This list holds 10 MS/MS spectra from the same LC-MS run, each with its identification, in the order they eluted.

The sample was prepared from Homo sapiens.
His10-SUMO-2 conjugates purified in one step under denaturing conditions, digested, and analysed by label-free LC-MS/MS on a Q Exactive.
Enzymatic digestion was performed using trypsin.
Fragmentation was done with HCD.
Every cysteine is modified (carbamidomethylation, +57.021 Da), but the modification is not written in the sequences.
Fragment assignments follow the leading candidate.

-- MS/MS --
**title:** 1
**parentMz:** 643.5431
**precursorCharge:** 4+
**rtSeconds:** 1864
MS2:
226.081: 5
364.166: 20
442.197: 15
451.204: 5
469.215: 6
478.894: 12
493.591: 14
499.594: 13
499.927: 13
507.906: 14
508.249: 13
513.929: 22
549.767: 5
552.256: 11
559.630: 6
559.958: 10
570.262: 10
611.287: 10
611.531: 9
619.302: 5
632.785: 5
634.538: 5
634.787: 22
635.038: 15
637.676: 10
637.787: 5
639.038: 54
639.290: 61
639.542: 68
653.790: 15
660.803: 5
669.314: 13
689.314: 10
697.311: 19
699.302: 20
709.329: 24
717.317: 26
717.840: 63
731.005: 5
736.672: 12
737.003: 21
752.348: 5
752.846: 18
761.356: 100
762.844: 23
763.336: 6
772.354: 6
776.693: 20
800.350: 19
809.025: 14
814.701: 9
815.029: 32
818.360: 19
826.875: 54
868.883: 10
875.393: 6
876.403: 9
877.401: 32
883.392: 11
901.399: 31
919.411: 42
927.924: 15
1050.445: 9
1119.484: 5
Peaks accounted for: 226.081 = b2-H2O; 364.166 = y3; 451.204 = b8-H2O^2; 469.215 = b4-H2O; 478.894 = y12^3; 507.906 = y13^3; 570.262 = b5-H2O; 639.038 = precursor-H2O^4; 639.290 = precursor-NH3^4; 639.542 = precursor-NH3^4 M+1; 660.803 = y11-NH3^2; 669.314 = y11^2; 699.302 = b6-H2O; 709.329 = y12-NH3^2; 717.317 = b6; 717.840 = y12^2; 736.672 = b19^3; 737.003 = b19^3 M+1; 752.348 = y13-H2O^2; 752.846 = y13-NH3^2; 761.356 = y13^2; 776.693 = y20^3; 800.350 = b7-H2O; 809.025 = b21^3; 814.701 = y21^3; 818.360 = b7; 826.875 = y14^2; 868.883 = y15-NH3^2; 877.401 = y15^2; 901.399 = b8-H2O; 919.411 = b8; 927.924 = y16^2; 1050.445 = b9; 1119.484 = b10-H2O
Candidates, best first:
1) ENSRTETTMSPPRAFACRDCGK	fairly confident
Chemical formula: C102H167N35O37S3 | Monoisotopic mass: 2570.1424 Da | Cleavages seen: 10 of 21 | Protein match: Zinc finger protein 646 (ZNF646, O15015) | Order not shown by the fragments: S3-E6, P12-D19, C20-G21

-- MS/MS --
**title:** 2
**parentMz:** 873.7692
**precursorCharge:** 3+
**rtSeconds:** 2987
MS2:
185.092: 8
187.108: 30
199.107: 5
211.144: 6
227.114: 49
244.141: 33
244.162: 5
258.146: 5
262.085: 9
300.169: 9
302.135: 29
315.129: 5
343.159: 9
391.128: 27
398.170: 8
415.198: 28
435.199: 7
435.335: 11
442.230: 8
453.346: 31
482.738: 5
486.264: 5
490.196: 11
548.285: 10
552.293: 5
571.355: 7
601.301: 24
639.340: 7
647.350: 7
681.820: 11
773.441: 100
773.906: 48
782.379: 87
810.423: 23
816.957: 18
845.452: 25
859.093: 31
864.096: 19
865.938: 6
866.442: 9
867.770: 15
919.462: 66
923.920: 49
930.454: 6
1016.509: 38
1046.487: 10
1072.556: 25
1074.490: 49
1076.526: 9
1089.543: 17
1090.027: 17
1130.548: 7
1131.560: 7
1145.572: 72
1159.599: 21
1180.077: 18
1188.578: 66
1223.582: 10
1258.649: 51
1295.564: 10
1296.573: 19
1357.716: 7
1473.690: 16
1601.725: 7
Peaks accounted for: 185.092 = internal-SP; 187.108 = internal-VS; 199.107 = internal-PT; 211.144 = internal-PL; 227.114 = b2-NH3; 244.141 = b2; 571.355 = y5; 773.441 = y7; 782.379 = b7; 867.770 = precursor-H2O^3; 919.462 = y16^2; 923.920 = b16^2; 1046.487 = a9; 1072.556 = y10; 1074.490 = b9; 1089.543 = y19^2; 1131.560 = y20-NH3^2; 1159.599 = y11; 1180.077 = y21-NH3^2; 1188.578 = y21^2; 1258.649 = y12
Candidates, best first:
1) SRPTPQDYEMRVSPSDTTPLVSR	fairly confident
Chemical formula: C110H179N33O39S | Monoisotopic mass: 2618.2759 Da | Cleavages seen: 9 of 22 | Protein match: Chromodomain-helicase-DNA-binding protein 8 (CHD8, Q9HCK8) | Order not shown by the fragments: S1-R2, P3-T4, P5-D7, Y8-E9, M10-R11, P14-D16, P19-R23

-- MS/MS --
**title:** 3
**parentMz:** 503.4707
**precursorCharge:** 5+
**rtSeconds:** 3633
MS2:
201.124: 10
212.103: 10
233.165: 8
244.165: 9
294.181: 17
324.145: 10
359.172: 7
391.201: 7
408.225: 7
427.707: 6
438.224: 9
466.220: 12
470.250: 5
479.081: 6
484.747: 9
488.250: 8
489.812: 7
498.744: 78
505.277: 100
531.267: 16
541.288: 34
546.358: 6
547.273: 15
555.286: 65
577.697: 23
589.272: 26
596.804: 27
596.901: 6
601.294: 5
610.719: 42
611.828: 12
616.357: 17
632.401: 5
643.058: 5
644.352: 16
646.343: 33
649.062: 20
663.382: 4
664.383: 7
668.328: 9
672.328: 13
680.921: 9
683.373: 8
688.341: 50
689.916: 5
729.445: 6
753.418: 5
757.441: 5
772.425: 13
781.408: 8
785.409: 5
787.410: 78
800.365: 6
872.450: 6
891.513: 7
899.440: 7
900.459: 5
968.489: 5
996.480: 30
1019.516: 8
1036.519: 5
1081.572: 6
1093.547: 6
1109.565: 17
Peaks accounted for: 212.103 = internal-PN; 294.181 = y2; 324.145 = internal-WH; 359.172 = internal-PNF; 391.201 = y3-NH3; 408.225 = y3; 438.224 = a4; 466.220 = b4; 488.250 = y4-NH3; 498.744 = b8^2; 505.277 = y4; 531.267 = internal-PRYN; 547.273 = y9^2; 555.286 = b9^2; 596.804 = y10^2; 611.828 = b10^2; 644.352 = internal-PRYNL; 646.343 = y11^2; 683.373 = y17^3; 757.441 = internal-PRYNLI; 968.489 = a8; 996.480 = b8; 1036.519 = y8; 1081.572 = a9; 1093.547 = y9; 1109.565 = b9
Candidates, best first:
1) AAWHPRYNLIVVGRYPDPNFK	confident
Chemical formula: C119H173N33O28 | Monoisotopic mass: 2512.3128 Da | Cleavages seen: 10 of 20 | Protein match: DNA damage-binding protein 2 (DDB2, Q92466) | Order not shown by the fragments: A1-H4, P5-N8, R14-D17, F20-K21

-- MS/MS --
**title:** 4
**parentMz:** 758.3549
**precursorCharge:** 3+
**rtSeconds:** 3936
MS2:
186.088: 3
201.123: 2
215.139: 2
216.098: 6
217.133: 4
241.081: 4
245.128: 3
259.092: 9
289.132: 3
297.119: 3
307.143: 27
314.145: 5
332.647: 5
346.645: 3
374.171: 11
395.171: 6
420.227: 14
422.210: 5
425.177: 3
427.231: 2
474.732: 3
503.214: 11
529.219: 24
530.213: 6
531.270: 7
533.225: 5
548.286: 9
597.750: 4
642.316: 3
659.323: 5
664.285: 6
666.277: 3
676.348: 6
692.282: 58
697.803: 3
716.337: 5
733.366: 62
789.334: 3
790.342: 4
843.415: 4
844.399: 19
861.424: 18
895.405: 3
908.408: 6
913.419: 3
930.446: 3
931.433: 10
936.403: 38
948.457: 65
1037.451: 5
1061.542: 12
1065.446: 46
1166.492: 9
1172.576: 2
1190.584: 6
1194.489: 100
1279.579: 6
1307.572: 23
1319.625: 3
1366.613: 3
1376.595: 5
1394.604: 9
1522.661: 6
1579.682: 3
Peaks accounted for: 186.088 = internal-QG; 201.123 = internal-LS; 216.098 = internal-SQ; 217.133 = internal-PF-CO; 241.081 = internal-EE-H2O; 245.128 = internal-PF; 259.092 = internal-EE; 289.132 = y2-H2O; 307.143 = y2; 314.145 = internal-QGQ; 346.645 = b5-NH3^2; 374.171 = internal-PFE; 395.171 = b6-NH3^2; 420.227 = y3; 427.231 = internal-GQQL; 474.732 = y8^2; 503.214 = internal-PFEE; 529.219 = b4-NH3; 531.270 = y9^2; 533.225 = b8-NH3^2; 548.286 = y4; 597.750 = b9-NH3^2; 659.323 = y5-NH3; 676.348 = y5; 692.282 = b5-NH3; 697.803 = b11-NH3^2; 716.337 = y6-NH3; 733.366 = y6; 789.334 = b6-NH3; 790.342 = b13-NH3^2; 844.399 = y7-NH3; 861.424 = y7; 930.446 = y8-H2O; 931.433 = y8-NH3; 936.403 = b7-NH3; 948.457 = y8; 1061.542 = y9; 1065.446 = b8-NH3; 1172.576 = y10-H2O; 1190.584 = y10; 1194.489 = b9-NH3; 1307.572 = b10-NH3; 1319.625 = y11; 1394.604 = b11-NH3; 1522.661 = b12-NH3; 1579.682 = b13-NH3
Candidates, best first:
1) CTQRYPFEELSQGQQLCK with an M+1 precursor	fairly confident
Chemical formula: C96H150N28O32S2 | Monoisotopic mass: 2271.0412 Da | Cleavages seen: 10 of 17 | Protein match: Protein FAM76B (FAM76B, Q5HYJ3) | Order not shown by the fragments: C1-F7, C17-K18

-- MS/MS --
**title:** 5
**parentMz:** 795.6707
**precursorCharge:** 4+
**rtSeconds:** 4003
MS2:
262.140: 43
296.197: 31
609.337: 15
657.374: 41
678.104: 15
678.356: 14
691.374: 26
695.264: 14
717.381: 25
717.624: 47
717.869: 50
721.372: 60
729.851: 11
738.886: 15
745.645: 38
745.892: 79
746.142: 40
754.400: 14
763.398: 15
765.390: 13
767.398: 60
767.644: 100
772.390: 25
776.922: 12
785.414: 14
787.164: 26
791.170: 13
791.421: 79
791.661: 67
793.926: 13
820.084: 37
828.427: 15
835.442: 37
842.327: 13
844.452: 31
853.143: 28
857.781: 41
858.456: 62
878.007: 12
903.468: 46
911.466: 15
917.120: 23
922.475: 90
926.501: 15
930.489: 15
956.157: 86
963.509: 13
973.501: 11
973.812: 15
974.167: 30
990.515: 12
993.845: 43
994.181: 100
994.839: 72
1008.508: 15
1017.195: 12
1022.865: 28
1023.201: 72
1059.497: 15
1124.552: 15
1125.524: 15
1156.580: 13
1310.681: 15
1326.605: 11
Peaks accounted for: 262.140 = y2; 296.197 = b3-H2O; 609.337 = b6; 695.264 = y6; 729.851 = y12^2; 745.645 = y27^4; 745.892 = y27^4 M+1; 746.142 = y27^4 M+2; 767.398 = y28^4; 767.644 = y28^4 M+1; 791.170 = precursor-H2O^4; 791.421 = precursor-NH3^4; 820.084 = y22^3; 842.327 = y7; 857.781 = y23^3; 903.468 = y24^3; 922.475 = y25^3; 930.489 = b26^3; 956.157 = y26^3; 973.501 = b27^3; 993.845 = y27^3; 994.181 = y27^3 M+1; 1022.865 = y28^3; 1023.201 = y28^3 M+1
Candidates, best first:
1) LSLTGHISTVRGVIVSTRSPYLFSCGEDK	fairly confident
Chemical formula: C139H227N39O44S | Monoisotopic mass: 3178.6445 Da | Cleavages seen: 12 of 28 | Protein match: Pleiotropic regulator 1 (PLRG1, O43660) | Order not shown by the fragments: S8-T17, R18-L22, S24-G26, D28-K29

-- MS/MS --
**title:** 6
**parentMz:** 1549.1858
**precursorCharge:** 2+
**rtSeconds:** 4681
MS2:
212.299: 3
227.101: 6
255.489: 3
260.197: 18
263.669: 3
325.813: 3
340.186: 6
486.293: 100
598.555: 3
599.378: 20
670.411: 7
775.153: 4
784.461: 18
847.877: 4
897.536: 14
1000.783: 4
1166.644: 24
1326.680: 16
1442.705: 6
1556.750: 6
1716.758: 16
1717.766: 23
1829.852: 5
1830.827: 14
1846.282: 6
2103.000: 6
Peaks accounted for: 227.101 = internal-PE; 260.197 = y2; 340.186 = internal-LPE; 486.293 = y4; 599.378 = y5; 670.411 = y6; 784.461 = y7; 897.536 = y8; 1166.644 = y11; 1326.680 = y12; 1556.750 = y14; 1716.758 = y15; 1717.766 = y15 M+1; 1829.852 = y16
Candidates, best first:
1) SFEGGVNDSTCLLCDDCPGDINALPELK with an M+1 precursor	fairly confident
Chemical formula: C128H202N34O49S3 | Monoisotopic mass: 3095.3522 Da | Cleavages seen: 11 of 27 | Protein match: Zinc finger E-box-binding homeobox 1 (ZEB1, P37275) | Order not shown by the fragments: S1-L12, P18-D20, P25-E26, L27-K28

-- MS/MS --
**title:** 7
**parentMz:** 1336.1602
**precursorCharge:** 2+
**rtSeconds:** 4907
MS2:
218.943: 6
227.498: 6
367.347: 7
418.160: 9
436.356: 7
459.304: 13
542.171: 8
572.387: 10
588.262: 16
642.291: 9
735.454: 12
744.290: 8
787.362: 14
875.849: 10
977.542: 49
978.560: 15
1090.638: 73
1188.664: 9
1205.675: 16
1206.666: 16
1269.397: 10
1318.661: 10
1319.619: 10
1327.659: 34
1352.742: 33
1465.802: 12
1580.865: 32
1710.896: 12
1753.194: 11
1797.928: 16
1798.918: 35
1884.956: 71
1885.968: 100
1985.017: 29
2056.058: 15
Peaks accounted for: 418.160 = internal-SSQD; 459.304 = y4; 572.387 = y5; 735.454 = y6; 787.362 = b8; 977.542 = y9; 1090.638 = y10; 1205.675 = y11; 1327.659 = precursor-NH3^2; 1352.742 = y12; 1465.802 = y13; 1710.896 = y15; 1797.928 = y16; 1798.918 = y16 M+1; 1884.956 = y17; 1885.968 = y17 M+1
Candidates, best first:
1) AQSSQDAVSSMNLFDLGGQYLRVGK	fairly confident
Chemical formula: C114H183N33O39S | Monoisotopic mass: 2670.3072 Da | Cleavages seen: 11 of 24 | Protein match: Poly(U)-binding-splicing factor PUF60 (PUF60, Q9UHX1) | Order not shown by the fragments: A1-V8, M11-N12, G17-Q19, R22-K25

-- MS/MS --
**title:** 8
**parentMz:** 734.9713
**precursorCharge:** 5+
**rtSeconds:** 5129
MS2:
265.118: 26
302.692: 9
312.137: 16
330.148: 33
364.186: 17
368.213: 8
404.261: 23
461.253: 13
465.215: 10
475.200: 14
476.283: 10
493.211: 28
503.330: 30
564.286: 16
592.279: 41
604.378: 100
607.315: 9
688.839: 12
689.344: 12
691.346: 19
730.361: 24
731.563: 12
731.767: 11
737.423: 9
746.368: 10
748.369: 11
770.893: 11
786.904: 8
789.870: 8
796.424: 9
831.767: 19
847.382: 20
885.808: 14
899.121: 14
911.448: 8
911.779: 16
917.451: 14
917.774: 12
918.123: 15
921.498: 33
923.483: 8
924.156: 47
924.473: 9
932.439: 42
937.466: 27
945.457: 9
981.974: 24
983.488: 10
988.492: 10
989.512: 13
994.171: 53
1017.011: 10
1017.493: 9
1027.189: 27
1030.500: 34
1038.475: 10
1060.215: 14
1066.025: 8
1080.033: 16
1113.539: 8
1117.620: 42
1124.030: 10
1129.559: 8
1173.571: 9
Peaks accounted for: 265.118 = internal-TY; 302.692 = y5^2; 312.137 = b3-H2O; 330.148 = b3; 364.186 = internal-TYV; 368.213 = y6^2; 404.261 = y3; 461.253 = y7^2; 465.215 = a4; 475.200 = b4-H2O; 493.211 = b4; 503.330 = y4; 564.286 = a5; 592.279 = b5; 604.378 = y5; 691.346 = b6; 730.361 = b7-H2O; 731.563 = precursor-NH3^5; 731.767 = precursor-NH3^5 M+1; 748.369 = b7; 831.767 = y20^3; 899.121 = y22^3; 917.451 = b24^3; 921.498 = y7; 937.466 = y23^3; 994.171 = y25^3; 1027.189 = y26^3; 1060.215 = y27^3; 1117.620 = y9; 1129.559 = b20-H2O^2
Candidates, best first:
1) PMTYVVGIDSDGWVRDVTQRYDPVWMTVTRK	fairly confident
Chemical formula: C164H252N44O48S2 | Monoisotopic mass: 3669.8072 Da | Cleavages seen: 14 of 30 | Protein match: DNA repair protein complementing XP-C cells (XPC, Q01831) | Order not shown by the fragments: P1-T3, S10-D11, G12-D22, P23-V24, T29-K31

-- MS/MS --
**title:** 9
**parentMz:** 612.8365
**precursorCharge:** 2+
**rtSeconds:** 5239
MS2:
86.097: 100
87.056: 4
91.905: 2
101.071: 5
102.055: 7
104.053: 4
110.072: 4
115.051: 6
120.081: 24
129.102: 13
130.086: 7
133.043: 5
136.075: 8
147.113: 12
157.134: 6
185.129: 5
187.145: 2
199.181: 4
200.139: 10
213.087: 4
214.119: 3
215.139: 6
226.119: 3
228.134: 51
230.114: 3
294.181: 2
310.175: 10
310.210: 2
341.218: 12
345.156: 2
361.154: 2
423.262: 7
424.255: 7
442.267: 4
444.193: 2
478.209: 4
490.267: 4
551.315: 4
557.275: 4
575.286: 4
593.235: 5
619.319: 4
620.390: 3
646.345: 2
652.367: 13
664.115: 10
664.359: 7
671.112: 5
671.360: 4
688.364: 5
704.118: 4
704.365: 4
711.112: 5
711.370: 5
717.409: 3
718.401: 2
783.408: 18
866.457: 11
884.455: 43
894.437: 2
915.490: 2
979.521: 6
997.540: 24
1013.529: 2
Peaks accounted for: 86.097 = Imm-L/I; 87.056 = a1; 101.071 = Imm-Q; 104.053 = Imm-M; 115.051 = b1; 129.102 = y1-H2O; 130.086 = y1-NH3; 136.075 = Imm-Y; 147.113 = y1; 187.145 = internal-LT-CO; 200.139 = a2; 215.139 = internal-LT; 228.134 = b2; 230.114 = internal-TQ; 310.175 = y2; 341.218 = b3; 361.154 = internal-MTQ; 423.262 = y3; 424.255 = b4-H2O; 442.267 = b4; 490.267 = y8-H2O^2; 551.315 = y4; 652.367 = y5; 783.408 = y6; 884.455 = y7; 915.490 = b8; 979.521 = y8-H2O; 997.540 = y8
Candidates, best first:
1) [Carbamyl]-AILTMTQLYK	confident
Chemical formula: C55H93N13O16S | Monoisotopic mass: 1223.6584 Da | Cleavages seen: 9 of 9 | Protein match: Symplekin (SYMPK, Q92797) | Order not shown by the fragments: none

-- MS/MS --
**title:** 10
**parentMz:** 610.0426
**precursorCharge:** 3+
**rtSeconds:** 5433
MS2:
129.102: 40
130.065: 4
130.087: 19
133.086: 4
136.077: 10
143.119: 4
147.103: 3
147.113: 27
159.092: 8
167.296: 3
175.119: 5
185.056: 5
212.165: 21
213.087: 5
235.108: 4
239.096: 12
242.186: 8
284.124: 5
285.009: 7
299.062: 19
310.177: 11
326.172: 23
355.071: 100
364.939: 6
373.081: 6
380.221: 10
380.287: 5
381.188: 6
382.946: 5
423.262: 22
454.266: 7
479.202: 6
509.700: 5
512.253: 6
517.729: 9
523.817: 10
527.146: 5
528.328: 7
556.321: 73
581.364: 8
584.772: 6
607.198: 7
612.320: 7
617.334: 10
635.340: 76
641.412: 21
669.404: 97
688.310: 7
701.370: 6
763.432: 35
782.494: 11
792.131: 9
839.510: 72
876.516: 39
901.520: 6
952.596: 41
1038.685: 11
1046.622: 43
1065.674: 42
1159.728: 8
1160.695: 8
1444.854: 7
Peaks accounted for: 129.102 = y1-H2O; 130.087 = y1-NH3; 136.077 = Imm-Y; 147.113 = y1; 213.087 = internal-PD; 242.186 = internal-LK; 310.177 = y2; 326.172 = internal-PDL; 423.262 = y3; 454.266 = internal-LKPD; 523.817 = y9^2; 528.328 = a5; 556.321 = b5; 617.334 = y5-H2O; 635.340 = y5; 641.412 = a6; 669.404 = b6; 763.432 = y6; 782.494 = b7; 839.510 = b8; 876.516 = y7; 952.596 = b9; 1046.622 = y9; 1065.674 = b10
Candidates, best first:
1) [Carbamyl]-GRLSVILGLLKPDLYK	confident
Chemical formula: C85H146N22O22 | Monoisotopic mass: 1827.0982 Da | Cleavages seen: 10 of 15 | Protein match: TELO2-interacting protein 2 (TTI2, Q6NXR4) | Order not shown by the fragments: G1-V5, P12-D13